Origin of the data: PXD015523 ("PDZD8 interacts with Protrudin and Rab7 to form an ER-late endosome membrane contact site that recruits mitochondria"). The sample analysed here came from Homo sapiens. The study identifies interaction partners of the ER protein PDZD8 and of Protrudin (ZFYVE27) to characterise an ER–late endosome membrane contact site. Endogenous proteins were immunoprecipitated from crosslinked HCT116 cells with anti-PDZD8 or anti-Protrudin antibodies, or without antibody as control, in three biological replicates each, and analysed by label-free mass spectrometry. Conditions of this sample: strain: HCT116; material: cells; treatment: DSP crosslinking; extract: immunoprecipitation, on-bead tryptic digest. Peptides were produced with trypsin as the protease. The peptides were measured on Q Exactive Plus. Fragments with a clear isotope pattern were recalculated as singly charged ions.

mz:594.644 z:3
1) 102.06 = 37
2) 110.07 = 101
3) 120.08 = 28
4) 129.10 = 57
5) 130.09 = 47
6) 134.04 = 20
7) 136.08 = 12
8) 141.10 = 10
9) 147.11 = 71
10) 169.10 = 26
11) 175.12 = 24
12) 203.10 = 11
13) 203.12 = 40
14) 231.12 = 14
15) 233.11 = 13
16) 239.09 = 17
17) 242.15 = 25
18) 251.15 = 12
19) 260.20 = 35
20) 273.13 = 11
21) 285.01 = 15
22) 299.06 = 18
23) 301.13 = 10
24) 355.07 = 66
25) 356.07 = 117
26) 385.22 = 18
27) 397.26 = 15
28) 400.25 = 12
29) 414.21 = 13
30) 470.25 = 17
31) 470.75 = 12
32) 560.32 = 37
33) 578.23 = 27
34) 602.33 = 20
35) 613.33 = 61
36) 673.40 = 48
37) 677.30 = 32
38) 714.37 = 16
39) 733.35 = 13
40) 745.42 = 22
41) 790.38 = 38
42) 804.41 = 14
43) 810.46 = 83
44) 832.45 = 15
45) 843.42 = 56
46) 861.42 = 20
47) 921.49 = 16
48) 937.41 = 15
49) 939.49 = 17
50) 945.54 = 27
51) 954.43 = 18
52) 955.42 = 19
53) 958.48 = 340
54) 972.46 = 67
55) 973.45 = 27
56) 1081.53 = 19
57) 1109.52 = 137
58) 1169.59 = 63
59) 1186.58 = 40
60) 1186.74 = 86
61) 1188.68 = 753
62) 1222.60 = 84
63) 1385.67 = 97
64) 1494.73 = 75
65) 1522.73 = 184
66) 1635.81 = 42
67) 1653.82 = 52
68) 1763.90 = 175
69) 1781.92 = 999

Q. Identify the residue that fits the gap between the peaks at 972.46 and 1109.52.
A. Taking the difference yields 137.06, in agreement with histidine (H), residue mass 137.06.

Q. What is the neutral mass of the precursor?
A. Take the m/z, subtract 1.00728, multiply what remains by 3, and you get 1780.910 Da.

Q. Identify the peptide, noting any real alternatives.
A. RIDLDTEEHIYHLK
Assignment confidence: 99%

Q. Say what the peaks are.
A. [(102.06, "imm(E)"), (110.07, "imm(H)"), (129.10, "y1-H2O"), (130.09, "y1-NH3"), (136.08, "imm(Y)"), (147.11, "y1"), (260.20, "y2"), (385.22, "b3"), (397.26, "y3"), (414.21, "HIY internal"), (470.25, "y7 2+"), (560.32, "y4"), (613.33, "b5"), (673.40, "y5"), (714.37, "b6"), (804.41, "y13-H2O 2+"), (810.46, "y6"), (843.42, "b7"), (921.49, "y7-H2O"), (972.46, "b8"), (1081.53, "a9"), (1109.52, "b9"), (1169.59, "y9"), (1222.60, "b10"), (1385.67, "b11"), (1494.73, "y12-H2O"), (1522.73, "b12"), (1635.81, "b13"), (1781.92, "prec")]

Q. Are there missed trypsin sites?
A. 1 in total, after R1.